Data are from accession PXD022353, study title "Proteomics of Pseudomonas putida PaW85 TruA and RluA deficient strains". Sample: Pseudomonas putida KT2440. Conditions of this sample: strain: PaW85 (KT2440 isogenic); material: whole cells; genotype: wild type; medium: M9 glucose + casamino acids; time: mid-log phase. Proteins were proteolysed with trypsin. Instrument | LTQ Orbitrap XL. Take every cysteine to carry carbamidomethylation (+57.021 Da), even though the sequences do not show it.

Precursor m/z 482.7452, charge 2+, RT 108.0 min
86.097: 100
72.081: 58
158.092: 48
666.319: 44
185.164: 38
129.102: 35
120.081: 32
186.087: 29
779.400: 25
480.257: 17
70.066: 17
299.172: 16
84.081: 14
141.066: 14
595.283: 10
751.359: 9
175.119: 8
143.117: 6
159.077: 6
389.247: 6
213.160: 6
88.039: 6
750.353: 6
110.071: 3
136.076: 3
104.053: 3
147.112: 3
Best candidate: NALADFASR
Probability correct: 0.99
Competing matches: none found
Modifications: none
Explained intensity: 63%
Backbone bonds with an ion: 5 of 8
Taxon: Pseudomonas putida
Precursor neutral mass: 963.476 Da
Stretches of unproven order: N1-A2, F6-S8
Annotated peaks: 86.10 = imm. L/I | 158.09 = a2 | 666.32 = y6 | 120.08 = imm. F | 186.09 = b2 | 779.40 = y7 | 480.26 = y4 | 299.17 = b3 | 141.07 = int(AS-H2O) | 595.28 = y5 | 175.12 = y1 | 159.08 = int(AS) | 88.04 = imm. D